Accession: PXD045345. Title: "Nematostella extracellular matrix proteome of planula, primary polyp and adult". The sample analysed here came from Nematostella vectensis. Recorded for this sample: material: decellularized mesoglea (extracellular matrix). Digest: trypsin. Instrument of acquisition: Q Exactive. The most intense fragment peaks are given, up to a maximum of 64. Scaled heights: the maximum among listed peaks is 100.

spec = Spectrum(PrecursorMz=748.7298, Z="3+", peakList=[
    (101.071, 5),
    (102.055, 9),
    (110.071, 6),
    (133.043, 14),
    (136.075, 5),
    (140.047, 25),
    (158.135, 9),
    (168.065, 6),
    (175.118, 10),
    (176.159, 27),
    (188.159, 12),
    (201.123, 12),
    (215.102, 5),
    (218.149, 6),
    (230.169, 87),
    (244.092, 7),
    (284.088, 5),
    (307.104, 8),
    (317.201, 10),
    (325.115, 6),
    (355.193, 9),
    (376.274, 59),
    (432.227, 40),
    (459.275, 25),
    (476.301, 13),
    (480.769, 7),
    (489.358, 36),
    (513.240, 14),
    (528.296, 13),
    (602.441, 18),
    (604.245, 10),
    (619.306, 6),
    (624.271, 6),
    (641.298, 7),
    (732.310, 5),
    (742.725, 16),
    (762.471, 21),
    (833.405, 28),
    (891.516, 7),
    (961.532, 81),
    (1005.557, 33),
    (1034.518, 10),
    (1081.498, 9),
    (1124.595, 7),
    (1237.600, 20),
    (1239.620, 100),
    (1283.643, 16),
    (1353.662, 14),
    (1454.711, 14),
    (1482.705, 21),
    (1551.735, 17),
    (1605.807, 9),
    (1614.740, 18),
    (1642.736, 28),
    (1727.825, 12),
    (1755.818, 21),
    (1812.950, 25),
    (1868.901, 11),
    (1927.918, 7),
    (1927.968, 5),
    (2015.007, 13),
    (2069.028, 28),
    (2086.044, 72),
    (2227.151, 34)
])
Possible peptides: {"[TMT6plex]-SDGK[TMT6plex]DYDNEC[Carbamidomethyl]LLK[TMT6plex]": 0.99}
Modified residues: a TMT 6/10/11-plex tag on the N-terminus, a TMT 6/10/11-plex tag on K4, carbamidomethylation on C10 and a TMT 6/10/11-plex tag on K13
Chemical formula: C88[13C]12H161N20[15N]3O32S
Monoisotopic mass: 2243.1712 Da
Intensity explained: 59%
Cleavages seen: 10 of 12
Neutral mass: 2243.168 Da
Termini: one end was not made by the enzyme
Stretches of unproven order: G3-D5
Fragment annotation: 1239.62 = b7+; 230.17 = cleaved tag; 961.53 = b5+; 376.27 = y1+; 432.23 = b2+; 489.36 = y2+; 1005.56 = y6+; 1642.74 = b10+; 1812.95 = y11+; 1482.71 = b9+; 1755.82 = b11+; 762.47 = y4+; 1614.74 = a10+; 602.44 = y3+; 1283.64 = y8+; 742.73 = p-H2O+++; 1454.71 = a9+; 1353.66 = b8+; 133.04 = imm C(cam); 1727.83 = a11+; 1868.90 = b12+; 317.20 = b1+; 102.06 = imm E; 1124.60 = b6+; 891.52 = y5+; 244.09 = int(NE); 136.08 = imm Y; 1927.97 = y12+